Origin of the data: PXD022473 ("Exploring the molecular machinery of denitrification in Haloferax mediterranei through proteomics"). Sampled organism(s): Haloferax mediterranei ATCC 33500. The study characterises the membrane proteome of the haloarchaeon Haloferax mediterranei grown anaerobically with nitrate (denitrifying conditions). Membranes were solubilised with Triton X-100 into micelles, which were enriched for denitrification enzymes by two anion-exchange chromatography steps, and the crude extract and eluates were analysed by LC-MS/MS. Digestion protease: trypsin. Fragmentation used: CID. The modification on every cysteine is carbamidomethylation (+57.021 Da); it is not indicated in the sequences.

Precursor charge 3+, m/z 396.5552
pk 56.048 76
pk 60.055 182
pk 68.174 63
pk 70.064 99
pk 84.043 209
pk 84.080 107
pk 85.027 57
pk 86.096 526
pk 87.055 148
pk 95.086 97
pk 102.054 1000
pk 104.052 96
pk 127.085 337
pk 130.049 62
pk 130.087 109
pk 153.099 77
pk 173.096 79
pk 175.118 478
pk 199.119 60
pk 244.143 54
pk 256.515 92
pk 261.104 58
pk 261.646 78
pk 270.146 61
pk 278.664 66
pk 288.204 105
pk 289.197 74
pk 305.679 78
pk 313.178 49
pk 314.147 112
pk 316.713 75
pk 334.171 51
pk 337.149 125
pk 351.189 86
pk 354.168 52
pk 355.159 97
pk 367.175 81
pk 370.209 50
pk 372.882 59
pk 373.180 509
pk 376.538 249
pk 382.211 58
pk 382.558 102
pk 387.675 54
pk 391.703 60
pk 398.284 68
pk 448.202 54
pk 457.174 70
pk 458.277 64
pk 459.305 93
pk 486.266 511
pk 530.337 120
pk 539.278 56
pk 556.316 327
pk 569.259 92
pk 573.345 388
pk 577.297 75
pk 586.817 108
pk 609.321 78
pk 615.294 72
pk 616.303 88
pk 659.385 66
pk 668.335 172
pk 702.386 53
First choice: RSELENK[Carbamyl]LR, 90%
Share of listed intensity explained: 50%; Backbone bonds with an ion: 7 of 8; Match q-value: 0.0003; Protein match: A-type ATP synthase subunit I (atpI, I3R1C6); Protein positions: 109-117; Observed mass: 1186.644 Da
Assignments:
m/z 84.043: imm. E-H2O
m/z 86.096: imm. L/I
m/z 87.055: imm. N
m/z 102.054: imm. E
m/z 175.118: y1
m/z 244.143: b2
m/z 278.664: y4-NH3^2
m/z 288.204: y2
m/z 373.180: b3
m/z 459.305: y3
m/z 486.266: b4
m/z 556.316: y4-NH3
m/z 573.345: y4
m/z 702.386: y5